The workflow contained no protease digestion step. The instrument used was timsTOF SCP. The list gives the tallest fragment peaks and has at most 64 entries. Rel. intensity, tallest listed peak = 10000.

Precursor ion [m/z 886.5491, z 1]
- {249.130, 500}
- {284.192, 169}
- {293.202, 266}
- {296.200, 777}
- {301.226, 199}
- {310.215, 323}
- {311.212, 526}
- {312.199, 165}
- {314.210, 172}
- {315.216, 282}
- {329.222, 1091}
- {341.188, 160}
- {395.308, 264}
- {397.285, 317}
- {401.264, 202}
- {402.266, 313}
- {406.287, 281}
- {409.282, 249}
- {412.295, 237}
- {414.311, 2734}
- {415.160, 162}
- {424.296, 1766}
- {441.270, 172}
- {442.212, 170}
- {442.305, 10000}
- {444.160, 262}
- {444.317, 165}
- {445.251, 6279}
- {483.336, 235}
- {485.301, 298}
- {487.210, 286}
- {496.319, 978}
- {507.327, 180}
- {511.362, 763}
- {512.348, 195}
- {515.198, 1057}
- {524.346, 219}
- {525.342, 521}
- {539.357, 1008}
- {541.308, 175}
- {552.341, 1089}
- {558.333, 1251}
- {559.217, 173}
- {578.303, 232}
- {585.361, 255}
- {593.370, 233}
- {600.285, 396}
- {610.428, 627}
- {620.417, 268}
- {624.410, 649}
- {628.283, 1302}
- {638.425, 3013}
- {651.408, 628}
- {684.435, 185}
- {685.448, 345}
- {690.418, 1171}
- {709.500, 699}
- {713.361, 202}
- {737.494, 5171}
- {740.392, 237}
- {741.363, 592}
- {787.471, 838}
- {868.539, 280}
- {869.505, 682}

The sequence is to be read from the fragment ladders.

Precursor neutral mass is 885.542 Da (m/z 886.5491, charge state 1+).

For the y series, read from the C-terminus and start from water plus a proton (19.018):
y2 249.130: +230.112 = a gap that fits M + V (order open)
y4 445.251: +196.121 = a gap that fits P + V (order open)
y5 558.333: +113.082 = L/I
The gap from the last y ion to the whole peptide (MH+) is 328.22, which corresponds to residues left unassigned

With a proton (1.007) as the starting point, the b ladder from the N-terminus reads:
b(n) 329.222: +328.215 = residues left unassigned
b(n) 442.305: +113.083 = L/I
b(n) 539.357: +97.052 = P
b(n) 638.425: +99.068 = V
b(n) 737.494: +99.069 = V
Delta mass, final b ion to full peptide (MH+ minus water): 131.04 = M

From these steps alone: (328.215 Da)LPVVM. I and L are not distinguished.

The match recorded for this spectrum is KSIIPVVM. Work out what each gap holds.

Gap 328.215 -> KSI (328.211)
Whole peptide: calculated 885.536 Da, measured 885.542.

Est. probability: 99%
Fragment ions: 442.305 is b4; 445.251 is y4; 737.494 is b7; 638.425 is b6; 414.311 is a4; 424.296 is b4-18; 558.333 is y5; 329.222 is b3; 539.357 is b5; 296.200 is internal PVV; 511.362 is a5; 709.500 is a7; 610.428 is a6; 249.130 is y2; 310.215 is internal IPV; 868.539 is parent-18; 620.417 is b6-18; 409.282 is internal IPVV; 301.226 is a3; 314.210 is internal SII
Likely interfering peptide: VPPPPPVAL/1 at m/z 886.54, with 496.319 is y5; 593.370 is y6; 690.418 is y7; 787.471 is y8